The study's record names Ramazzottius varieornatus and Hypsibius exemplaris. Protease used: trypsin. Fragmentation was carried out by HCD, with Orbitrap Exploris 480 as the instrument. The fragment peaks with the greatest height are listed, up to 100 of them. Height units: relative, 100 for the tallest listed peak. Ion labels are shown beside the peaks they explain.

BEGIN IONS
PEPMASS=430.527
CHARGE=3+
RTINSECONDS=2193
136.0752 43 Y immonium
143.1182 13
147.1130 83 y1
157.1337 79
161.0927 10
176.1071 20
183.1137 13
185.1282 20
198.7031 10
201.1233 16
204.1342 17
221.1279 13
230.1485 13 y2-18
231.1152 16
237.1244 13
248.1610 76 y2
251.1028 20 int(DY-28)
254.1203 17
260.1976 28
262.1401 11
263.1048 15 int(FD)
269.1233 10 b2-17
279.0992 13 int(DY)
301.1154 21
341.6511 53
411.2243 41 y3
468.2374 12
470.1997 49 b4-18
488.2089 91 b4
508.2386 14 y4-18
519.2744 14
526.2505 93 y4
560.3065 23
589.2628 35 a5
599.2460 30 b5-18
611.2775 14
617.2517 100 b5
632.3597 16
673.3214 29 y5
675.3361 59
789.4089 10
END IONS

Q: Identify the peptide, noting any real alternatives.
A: ERSDEFDYTK
Estimated probability: 0.99
Next best: none